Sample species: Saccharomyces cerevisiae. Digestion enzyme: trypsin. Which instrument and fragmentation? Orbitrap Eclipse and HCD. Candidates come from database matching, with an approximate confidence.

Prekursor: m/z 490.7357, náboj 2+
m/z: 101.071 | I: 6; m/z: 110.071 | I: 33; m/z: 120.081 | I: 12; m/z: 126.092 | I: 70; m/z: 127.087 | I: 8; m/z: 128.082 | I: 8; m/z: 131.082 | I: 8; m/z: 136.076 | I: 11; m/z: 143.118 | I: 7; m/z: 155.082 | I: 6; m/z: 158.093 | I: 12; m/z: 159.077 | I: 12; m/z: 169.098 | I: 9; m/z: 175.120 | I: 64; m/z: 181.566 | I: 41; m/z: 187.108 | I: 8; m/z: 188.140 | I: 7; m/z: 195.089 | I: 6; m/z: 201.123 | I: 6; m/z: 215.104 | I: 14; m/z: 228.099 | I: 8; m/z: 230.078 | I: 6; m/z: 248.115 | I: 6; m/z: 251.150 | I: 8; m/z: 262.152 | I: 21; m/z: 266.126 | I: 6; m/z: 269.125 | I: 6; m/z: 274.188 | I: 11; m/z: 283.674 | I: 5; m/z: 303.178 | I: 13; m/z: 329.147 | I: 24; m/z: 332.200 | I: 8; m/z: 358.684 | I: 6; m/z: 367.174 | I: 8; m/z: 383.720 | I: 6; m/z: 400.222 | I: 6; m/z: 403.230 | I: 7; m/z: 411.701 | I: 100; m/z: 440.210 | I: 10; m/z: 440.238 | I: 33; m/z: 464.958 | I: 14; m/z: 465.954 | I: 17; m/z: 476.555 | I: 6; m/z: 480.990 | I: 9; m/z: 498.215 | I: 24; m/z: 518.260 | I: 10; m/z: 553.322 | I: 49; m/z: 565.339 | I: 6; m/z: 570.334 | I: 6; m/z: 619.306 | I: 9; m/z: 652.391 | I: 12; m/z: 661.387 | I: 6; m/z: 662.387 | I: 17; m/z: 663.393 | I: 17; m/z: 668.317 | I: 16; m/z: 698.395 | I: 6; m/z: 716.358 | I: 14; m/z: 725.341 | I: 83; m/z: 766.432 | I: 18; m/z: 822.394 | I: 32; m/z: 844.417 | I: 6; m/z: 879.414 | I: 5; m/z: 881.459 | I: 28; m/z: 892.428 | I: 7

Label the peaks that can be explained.
y6++ at 411.701, y5 at 725.341, imm(K(ac)-NH3) at 126.092, y1 at 175.120, y6 at 822.394, y3 at 498.215, y4 at 668.317, y1-NH3 at 158.093, b2 at 159.077, imm(Y) at 136.076, y7++ at 440.210, a2 at 131.082, imm(K(ac)) at 143.118, y7 at 879.414

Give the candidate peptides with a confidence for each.
TGPGK(+42.01)C(+57.02)YR (0.99)
Probably co-isolated: VDNVLHQR (2+), giving b2 at 215.104, y2 at 303.178, b3 at 329.147, y3 at 440.238, y4 at 553.322, y5 at 652.391, y6 at 766.432, y7 at 881.459